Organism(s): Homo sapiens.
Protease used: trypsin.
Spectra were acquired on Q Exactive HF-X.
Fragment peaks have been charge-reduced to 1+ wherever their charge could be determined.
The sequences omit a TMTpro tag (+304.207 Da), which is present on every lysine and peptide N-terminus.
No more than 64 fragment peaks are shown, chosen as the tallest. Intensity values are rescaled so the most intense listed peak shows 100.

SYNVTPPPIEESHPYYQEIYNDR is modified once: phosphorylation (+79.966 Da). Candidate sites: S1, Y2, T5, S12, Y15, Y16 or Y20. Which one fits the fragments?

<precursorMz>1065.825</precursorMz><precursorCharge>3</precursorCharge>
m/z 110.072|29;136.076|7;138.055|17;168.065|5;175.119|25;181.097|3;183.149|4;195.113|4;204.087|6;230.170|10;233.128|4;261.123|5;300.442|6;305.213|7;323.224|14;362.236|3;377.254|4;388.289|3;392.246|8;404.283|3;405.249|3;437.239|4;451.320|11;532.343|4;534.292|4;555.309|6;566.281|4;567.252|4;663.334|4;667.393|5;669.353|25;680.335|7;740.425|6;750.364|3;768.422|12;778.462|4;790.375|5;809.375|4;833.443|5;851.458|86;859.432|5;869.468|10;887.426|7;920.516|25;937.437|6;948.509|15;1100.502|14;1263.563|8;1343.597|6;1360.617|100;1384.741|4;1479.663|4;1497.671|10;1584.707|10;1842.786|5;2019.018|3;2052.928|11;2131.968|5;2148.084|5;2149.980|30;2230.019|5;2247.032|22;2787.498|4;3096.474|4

It is on T5, making the peptide SYNVT(+79.97)PPPIEESHPYYQEIYNDR. Evidence: b2 at 555.309, b3 at 669.353 and b4 at 768.422. Fits T5. Does not fit Y2. The assignment to T5 agrees with b1 at 392.246, b3 at 669.353 and b4 at 768.422, while the assignment to S1 does not. The fragment evidence, y16 at 2052.928, y17 at 2149.980 and y18 at 2247.032, agrees with T5 but not with S12.

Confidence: 99%
Fragment matches:
110.072: H immonium
136.076: Y immonium
175.119: y1
195.113: PP internal
233.128: PY-CO internal
261.123: PY internal
305.213: tag ion
392.246: b1
405.249: PPPI internal
437.239: PPIE internal
534.292: PPPIE internal
555.309: b2
566.281: PPIEE internal
567.252: y4
663.334: PPPIEE internal
669.353: b3
680.335: y5
740.425: a4
768.422: b4
809.375: y6
851.458: b5-H3PO4
937.437: y7
948.509: b6-H3PO4
1100.502: y8
1263.563: y9
1343.597: y10-NH3
1360.617: y10
1384.741: b10-H3PO4
1479.663: y11-H2O
1497.671: y11
1584.707: y12
1842.786: y14
2052.928: y16
2131.968: y17-H2O
2149.980: y17
2230.019: y18-NH3
2247.032: y18